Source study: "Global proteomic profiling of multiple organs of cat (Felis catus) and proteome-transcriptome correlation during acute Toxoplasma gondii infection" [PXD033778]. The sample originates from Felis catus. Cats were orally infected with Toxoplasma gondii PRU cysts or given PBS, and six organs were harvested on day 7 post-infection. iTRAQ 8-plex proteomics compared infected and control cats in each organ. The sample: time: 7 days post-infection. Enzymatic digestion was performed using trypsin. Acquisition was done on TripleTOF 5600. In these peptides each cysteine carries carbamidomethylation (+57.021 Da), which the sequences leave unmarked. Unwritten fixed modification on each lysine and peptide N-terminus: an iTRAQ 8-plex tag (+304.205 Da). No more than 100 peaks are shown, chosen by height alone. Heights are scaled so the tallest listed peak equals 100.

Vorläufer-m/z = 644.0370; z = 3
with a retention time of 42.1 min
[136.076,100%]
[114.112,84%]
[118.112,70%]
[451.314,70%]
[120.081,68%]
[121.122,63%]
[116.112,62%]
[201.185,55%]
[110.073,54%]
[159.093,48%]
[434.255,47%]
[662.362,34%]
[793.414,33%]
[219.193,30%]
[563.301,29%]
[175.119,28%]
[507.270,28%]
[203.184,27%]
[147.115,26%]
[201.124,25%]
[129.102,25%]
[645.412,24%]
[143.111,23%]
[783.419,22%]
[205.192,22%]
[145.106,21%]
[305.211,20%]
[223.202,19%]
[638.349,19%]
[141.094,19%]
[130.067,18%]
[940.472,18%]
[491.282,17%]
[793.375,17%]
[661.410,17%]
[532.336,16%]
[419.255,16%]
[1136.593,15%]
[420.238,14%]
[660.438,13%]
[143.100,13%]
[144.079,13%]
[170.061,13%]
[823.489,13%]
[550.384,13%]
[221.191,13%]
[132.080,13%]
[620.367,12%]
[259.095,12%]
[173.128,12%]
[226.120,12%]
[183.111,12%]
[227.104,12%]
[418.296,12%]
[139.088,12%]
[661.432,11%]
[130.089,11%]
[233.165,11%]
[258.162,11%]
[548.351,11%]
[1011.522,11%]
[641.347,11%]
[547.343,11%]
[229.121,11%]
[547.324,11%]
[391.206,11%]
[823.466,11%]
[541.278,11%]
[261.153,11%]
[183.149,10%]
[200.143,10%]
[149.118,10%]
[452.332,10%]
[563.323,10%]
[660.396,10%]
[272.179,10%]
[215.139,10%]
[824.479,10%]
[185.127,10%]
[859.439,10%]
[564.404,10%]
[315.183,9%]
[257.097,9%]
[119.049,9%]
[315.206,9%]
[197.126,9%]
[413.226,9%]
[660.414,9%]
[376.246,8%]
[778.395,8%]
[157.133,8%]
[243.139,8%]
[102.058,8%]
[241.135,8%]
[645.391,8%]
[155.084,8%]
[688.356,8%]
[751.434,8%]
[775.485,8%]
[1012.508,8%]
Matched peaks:
451.314 → y1
507.270 → b2
620.367 → b3
783.419 → b4
1011.522 → b6
136.076 → imm(Y)
305.211 → tag ion
114.112 → reporter ion
116.112 → reporter ion
118.112 → reporter ion
121.122 → reporter ion
Best candidate: SDLYLDLINQK, probability 55%
Measured neutral mass: 1929.089 Da